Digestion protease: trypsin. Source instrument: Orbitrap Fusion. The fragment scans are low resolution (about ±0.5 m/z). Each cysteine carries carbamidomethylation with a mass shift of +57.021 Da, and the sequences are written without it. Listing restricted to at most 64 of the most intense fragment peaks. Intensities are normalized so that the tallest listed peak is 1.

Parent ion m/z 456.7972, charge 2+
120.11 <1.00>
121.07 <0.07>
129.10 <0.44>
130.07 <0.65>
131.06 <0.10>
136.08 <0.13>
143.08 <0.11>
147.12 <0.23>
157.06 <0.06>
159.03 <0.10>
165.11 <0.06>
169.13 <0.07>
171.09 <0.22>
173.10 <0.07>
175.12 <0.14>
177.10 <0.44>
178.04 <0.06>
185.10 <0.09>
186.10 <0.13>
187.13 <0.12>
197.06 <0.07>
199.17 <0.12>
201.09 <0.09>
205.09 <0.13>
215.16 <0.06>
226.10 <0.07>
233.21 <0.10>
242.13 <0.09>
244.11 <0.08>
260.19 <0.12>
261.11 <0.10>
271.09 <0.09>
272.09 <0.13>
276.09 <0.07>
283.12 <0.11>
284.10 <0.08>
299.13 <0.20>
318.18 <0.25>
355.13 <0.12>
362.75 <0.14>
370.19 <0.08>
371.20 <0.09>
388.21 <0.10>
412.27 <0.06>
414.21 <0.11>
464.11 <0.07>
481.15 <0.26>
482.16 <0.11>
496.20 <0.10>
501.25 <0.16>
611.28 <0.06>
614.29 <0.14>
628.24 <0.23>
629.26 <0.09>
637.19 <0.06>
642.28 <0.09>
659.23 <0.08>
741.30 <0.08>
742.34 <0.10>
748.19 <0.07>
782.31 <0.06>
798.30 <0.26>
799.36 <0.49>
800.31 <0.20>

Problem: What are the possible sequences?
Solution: IGQLLQIK [99%]

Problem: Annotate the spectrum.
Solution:
  147.12 y1 +K
  260.19 y2 +I
  388.21 y3 +Q
  501.25 y4 +L
  614.29 y5 +L
  742.34 y6 +Q
  799.36 y7 +G
  171.09 b2 +IG
  299.13 b3 +Q
  412.27 b4 +L
  129.10 y1-H2O
  130.07 y1-NH3
  242.13 y2-H2O
  370.19 y3-H2O
  371.20 y3-NH3
  143.08 a2
  271.09 a3
  800.31 y7 isotope

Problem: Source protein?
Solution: RT01152p (CG31160, A0AVX5, Drosophila melanogaster), residues 104 to 111; number of other genes with the same peptide: 1.

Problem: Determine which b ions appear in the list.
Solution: b2, b3 and b4.

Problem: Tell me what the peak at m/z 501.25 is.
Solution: At m/z 501.25: y4, corresponding to the last 4 residues (LQIK), charge 1+.